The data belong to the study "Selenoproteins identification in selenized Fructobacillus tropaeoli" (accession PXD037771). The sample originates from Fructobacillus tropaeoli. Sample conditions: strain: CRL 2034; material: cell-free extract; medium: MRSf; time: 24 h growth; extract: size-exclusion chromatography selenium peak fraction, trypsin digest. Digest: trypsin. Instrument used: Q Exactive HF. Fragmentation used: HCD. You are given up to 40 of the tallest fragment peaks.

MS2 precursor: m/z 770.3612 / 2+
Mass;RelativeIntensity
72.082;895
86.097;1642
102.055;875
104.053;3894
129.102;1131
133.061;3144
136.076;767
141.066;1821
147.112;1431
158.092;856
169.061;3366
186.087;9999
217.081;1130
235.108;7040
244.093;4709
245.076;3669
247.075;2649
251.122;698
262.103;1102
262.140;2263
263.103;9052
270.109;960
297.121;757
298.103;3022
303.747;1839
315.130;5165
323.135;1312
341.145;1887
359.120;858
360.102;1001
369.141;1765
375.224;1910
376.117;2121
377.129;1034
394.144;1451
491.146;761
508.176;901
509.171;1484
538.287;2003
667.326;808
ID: ANEAGTSEIEYLDK, 99%
Modified residues: none
Chemical formula: C65H102N16O27
Calculated monoisotopic mass: 1538.7100 Da
Bond coverage: 7 of 13
Precursor neutral mass: 1538.708 Da
Residues the ladder does not order: A1-N2, A4-I9
Peaks accounted for:
- 86.097: immonium L/I
- 102.055: immonium E
- 129.102: y1-H2O+
- 136.076: immonium Y
- 147.112: y1+
- 158.092: a2+
- 169.061: b2-NH3+
- 186.087: b2+
- 262.140: y2+
- 297.121: b3-H2O+
- 298.103: b3-NH3+
- 315.130: b3+
- 369.141: b4-NH3+
- 375.224: y3+
- 538.287: y4+
- 667.326: y5+